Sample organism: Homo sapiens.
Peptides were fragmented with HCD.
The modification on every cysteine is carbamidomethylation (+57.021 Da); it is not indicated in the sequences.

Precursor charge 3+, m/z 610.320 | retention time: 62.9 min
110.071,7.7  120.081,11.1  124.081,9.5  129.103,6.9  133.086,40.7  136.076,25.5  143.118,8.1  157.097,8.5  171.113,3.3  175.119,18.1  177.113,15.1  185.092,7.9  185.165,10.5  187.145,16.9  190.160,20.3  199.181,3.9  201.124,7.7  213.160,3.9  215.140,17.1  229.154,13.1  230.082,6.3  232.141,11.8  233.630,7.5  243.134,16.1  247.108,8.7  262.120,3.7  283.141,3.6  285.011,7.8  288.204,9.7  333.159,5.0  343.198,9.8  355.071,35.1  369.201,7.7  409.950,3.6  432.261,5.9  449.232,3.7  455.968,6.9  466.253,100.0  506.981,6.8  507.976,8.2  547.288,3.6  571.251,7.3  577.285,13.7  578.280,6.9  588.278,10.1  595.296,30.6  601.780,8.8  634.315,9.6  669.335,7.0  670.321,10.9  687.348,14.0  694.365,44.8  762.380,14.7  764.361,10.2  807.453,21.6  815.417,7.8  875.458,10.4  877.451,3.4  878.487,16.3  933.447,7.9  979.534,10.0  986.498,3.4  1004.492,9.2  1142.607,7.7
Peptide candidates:
1. SPANFAVYTALVEPHGR (90%)
Modifications: none
Formula: C83H125N23O24
Calculated mass: 1827.9268 Da
Explained intensity: 56%
Bond coverage: 12 of 16
From protein: Serine hydroxymethyltransferase, cytosolic (SHMT1, P34896)
Organism: Homo sapiens
Observed mass: 1827.938 Da
Residues the ladder does not order: S1-P2, A3-A6
Marked peaks: Imm-H = 110.071, Imm-F = 120.081, Imm-Y = 136.076, internal AV-CO = 143.118, a2 = 157.097, internal AV = 171.113, y1 = 175.119, b2 = 185.092, internal LV-CO = 185.165, internal LV = 213.160, y2 = 232.141, y4²⁺ = 233.630, internal NF = 262.120, internal PAN = 283.141, internal ANF = 333.159, y3 = 369.201, y4-NH3 = 449.232, y4 = 466.253, b6-NH3 = 571.251, y5-H2O = 577.285, b6 = 588.278, y5 = 595.296, b7-H2O = 669.335, b7-NH3 = 670.321, b7 = 687.348, y6 = 694.365, y7 = 807.453, y8 = 878.487, b9-H2O = 933.447, y9 = 979.534, b10-H2O = 1004.492, y10 = 1142.607